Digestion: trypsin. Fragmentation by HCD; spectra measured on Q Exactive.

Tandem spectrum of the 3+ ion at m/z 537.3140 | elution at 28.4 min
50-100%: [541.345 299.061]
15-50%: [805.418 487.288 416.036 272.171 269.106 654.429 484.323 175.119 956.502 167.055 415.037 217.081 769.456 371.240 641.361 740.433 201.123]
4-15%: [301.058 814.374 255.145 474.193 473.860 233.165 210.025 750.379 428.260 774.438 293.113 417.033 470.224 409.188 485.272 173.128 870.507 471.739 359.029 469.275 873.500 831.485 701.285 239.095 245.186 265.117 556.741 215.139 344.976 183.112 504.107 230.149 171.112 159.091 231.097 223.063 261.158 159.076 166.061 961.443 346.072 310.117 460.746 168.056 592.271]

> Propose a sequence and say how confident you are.
* GTTKVPGVTDLGLVPR (confident)

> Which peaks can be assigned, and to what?
| m/z | ion |
|---|---|
| 175.12 | y1 |
| 272.17 | y2 |
| 371.24 | y3 |
| 484.32 | y4 |
| 541.35 | y5 |
| 654.43 | y6 |
| 769.46 | y7 |
| 870.51 | y8 |
| 159.08 | b2 |
| 487.29 | b5 |
| 641.36 | b7 |
| 740.43 | b8 |
| 956.50 | b10 |
| 255.15 | y2-NH3 |
| 469.28 | b5-H2O |
| 470.22 | int PGVTD |

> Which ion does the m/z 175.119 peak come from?
m/z 175.119, ion y1, the last residue (R), charge 1+.

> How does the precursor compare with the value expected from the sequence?
Calculated m/z 537.3139 implies an error of +0.2 ppm.

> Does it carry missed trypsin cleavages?
It contains 1, located after K4.

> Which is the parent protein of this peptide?
Glyoxysomal fatty acid beta-oxidation multifunctional protein MFP-a (LOC104220198, A0A1U7VWJ8, Nicotiana sylvestris), residues 295 to 310; it is shared, with other genes numbering 3.